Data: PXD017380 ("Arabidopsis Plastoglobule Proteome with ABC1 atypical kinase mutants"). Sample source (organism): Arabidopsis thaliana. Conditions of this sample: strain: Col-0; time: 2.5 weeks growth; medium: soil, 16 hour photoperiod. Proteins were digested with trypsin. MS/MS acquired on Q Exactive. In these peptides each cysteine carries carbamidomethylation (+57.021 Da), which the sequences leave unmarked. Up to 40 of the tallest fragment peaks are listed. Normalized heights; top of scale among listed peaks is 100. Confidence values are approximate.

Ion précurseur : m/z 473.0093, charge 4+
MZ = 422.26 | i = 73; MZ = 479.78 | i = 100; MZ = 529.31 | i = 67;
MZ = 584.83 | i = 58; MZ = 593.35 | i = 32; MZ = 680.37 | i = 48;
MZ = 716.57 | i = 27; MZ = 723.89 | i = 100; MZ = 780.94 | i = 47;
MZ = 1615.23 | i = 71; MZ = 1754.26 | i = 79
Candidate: LSELSSSQVDSLKSRPR
Certainty: 0.90
Alternatives: none close
Modifications: none | Elemental formula: C78H137N25O29 | Calculated mass: 1888.0014 Da | Error: +3.5 ppm | Bond coverage: 6 of 16 | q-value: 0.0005 | Measured neutral mass: 1888.008 Da | Residues whose order the peaks leave open: L1-L4, S11-R17
Assignments:
- y7^2, 422.26
- y8^2, 479.78
- y9^2, 529.31
- y10-NH3^2, 584.83
- y10^2, 593.35
- y12^2, 680.37
- y13^2, 723.89